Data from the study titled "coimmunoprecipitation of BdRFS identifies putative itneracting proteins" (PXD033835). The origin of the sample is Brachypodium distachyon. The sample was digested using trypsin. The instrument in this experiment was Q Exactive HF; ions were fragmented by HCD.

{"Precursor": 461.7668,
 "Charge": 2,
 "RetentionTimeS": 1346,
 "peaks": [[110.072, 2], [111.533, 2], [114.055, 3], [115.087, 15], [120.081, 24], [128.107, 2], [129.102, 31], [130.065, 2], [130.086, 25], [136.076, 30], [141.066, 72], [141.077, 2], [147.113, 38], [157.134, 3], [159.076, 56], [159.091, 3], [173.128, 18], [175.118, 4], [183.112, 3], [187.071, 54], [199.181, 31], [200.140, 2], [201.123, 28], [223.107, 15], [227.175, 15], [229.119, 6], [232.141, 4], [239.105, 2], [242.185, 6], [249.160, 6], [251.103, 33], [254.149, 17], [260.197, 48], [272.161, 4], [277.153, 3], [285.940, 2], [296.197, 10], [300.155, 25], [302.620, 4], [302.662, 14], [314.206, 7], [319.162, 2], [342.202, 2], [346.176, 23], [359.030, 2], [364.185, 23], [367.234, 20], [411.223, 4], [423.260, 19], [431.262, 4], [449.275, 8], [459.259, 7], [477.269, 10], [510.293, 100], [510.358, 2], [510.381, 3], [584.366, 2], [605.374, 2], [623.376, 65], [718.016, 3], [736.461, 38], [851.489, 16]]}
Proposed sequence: ADLISYLK (0.99)
Modifications: none | Formula: C43H71N9O13 | Calculated mass: 921.5171 Da | Explained intensity: 77% | Protein's organism: Brachypodium distachyon | Neutral mass: 921.519 Da
Peaks accounted for: 147.113 = y1, 260.197 = y2, 423.260 = y3, 510.293 = y4, 623.376 = y5, 736.461 = y6, 851.489 = y7, 187.071 = b2, 300.155 = b3, 129.102 = y1-H2O, 130.086 = y1-NH3, 242.185 = y2-H2O, 159.076 = a2, 272.161 = a3, 173.128 = internal-IS-CO, 183.112 = internal-IS-H2O, 199.181 = internal-LI-CO, 201.123 = internal-IS, 223.107 = internal-SY-CO, 227.175 = internal-LI, 229.119 = internal-DL, 249.160 = internal-YL-CO, 251.103 = internal-SY, 277.153 = internal-YL, 296.197 = internal-LIS-H2O, 314.206 = internal-LIS, 342.202 = internal-DLI, 346.176 = internal-ISY-H2O, 364.185 = internal-ISY, 477.269 = internal-LISY, 136.076 = Y immonium